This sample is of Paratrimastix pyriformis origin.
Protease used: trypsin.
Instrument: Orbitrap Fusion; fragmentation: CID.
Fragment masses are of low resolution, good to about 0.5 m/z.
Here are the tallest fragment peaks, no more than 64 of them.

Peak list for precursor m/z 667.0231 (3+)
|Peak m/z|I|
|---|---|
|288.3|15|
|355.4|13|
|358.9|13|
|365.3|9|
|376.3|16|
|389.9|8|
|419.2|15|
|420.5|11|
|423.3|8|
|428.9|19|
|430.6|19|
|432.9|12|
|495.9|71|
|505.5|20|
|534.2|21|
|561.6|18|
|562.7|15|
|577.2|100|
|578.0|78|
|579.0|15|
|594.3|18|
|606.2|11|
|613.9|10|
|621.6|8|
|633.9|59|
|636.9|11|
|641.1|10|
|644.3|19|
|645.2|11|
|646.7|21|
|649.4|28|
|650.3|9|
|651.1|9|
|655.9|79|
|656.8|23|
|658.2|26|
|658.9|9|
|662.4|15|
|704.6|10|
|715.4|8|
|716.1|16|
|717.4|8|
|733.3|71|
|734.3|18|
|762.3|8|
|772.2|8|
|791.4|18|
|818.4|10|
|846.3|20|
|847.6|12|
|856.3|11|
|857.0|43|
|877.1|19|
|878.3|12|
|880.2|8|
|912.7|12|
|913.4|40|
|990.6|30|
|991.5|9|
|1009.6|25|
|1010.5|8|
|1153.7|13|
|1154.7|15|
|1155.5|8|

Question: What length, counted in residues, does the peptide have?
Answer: It contains 15 residues.

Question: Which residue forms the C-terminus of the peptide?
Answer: Residue: arginine (R).

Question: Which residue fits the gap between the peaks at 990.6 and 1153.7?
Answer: The observed gap, 163.1, agrees with the residue mass of tyrosine (Y), 163.1.

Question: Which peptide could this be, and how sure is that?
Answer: {"(+229.16)-NVADTFLYLAQDMLR": "99%"}

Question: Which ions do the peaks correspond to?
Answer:
ion	m/z
y2	288.3
y3	419.2
b7^2+	495.9
y8^2+	505.5
y4	534.2
y9^2+	561.6
b8^2+	577.2
b9^2+	633.9
y5-18	644.3
y5	662.4
y6-18	715.4
y6	733.3
y6 iso1	734.3
y7	846.3
b14^2+	913.4
b7	990.6
b7 iso1	991.5
y8	1009.6
y8 iso1	1010.5
b8	1153.7

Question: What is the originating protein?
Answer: Ras-related protein Rab-21 (PAPYR_3603, A0ABQ8UM07), residues 152 to 166.